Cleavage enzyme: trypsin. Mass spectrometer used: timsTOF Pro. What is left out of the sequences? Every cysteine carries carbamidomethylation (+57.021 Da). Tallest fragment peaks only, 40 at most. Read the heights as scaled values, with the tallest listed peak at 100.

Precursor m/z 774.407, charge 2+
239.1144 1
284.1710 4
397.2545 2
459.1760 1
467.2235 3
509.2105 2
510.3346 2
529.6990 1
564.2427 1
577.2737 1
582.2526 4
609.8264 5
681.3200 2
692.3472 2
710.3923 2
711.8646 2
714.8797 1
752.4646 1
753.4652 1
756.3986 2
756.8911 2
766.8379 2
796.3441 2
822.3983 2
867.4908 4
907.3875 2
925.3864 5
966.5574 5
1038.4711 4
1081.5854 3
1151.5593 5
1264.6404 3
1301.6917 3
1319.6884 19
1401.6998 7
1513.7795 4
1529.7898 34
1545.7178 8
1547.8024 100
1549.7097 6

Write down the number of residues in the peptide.
The peptide has 13 residues.

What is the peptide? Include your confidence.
{"EVTHDVDEILIHK": "99%"}

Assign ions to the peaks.
284.1710  y2
397.2545  y3
467.2235  b4
510.3346  y4
564.2427  b5-H2O
582.2526  b5
609.8264  y10^2
681.3200  b6
692.3472  b12-H2O^2
752.4646  y6
796.3441  b7
867.4908  y7
925.3864  b8
966.5574  y8
1038.4711  b9
1081.5854  y9
1151.5593  b10
1264.6404  b11
1301.6917  y11-H2O
1319.6884  y11
1401.6998  b12
1547.8024  p

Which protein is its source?
coagulation factor Xa (f10, A0A6P6NQU5, Carassius auratus), residues 311 to 323 (not unique: other genes encoding it, 4).

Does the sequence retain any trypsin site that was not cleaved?
Missed sites: 0.

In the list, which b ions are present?
b4, b5, b6, b7, b8, b9, b10, b11 and b12.